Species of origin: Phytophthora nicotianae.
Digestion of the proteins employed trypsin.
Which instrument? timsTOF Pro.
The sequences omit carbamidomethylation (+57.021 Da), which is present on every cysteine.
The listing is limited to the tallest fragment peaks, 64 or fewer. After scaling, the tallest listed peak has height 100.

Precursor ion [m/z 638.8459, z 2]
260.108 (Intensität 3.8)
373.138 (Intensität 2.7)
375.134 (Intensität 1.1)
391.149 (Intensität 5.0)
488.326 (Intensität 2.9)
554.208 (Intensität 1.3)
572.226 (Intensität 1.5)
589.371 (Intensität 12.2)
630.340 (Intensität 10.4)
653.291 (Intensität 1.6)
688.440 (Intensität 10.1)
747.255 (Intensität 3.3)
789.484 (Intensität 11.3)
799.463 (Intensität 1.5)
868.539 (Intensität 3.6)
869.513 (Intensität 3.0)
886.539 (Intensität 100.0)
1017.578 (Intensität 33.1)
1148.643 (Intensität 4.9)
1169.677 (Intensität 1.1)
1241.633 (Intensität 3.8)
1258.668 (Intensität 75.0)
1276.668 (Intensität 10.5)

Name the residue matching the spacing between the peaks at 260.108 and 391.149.
The two peaks differ by 131.041; this matches methionine (M), residue mass 131.040.

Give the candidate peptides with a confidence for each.
QMMPTVTTVIR
Assignment confidence: secure
Other contenders: none close

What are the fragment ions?
b2 = 260.11, b3-H2O = 373.14, b3 = 391.15, y4 = 488.33, b5-NH3 = 572.23, y5 = 589.37, y6 = 688.44, y7 = 789.48, y8-H2O = 868.54, y8-NH3 = 869.51, y8 = 886.54, y9 = 1017.58

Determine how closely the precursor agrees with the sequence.
The calculated m/z equals 638.8412; accordingly, the error equals +7.3 ppm.

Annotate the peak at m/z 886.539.
m/z 886.539: y8, the last 8 residues (PTVTTVIR), charge 1+.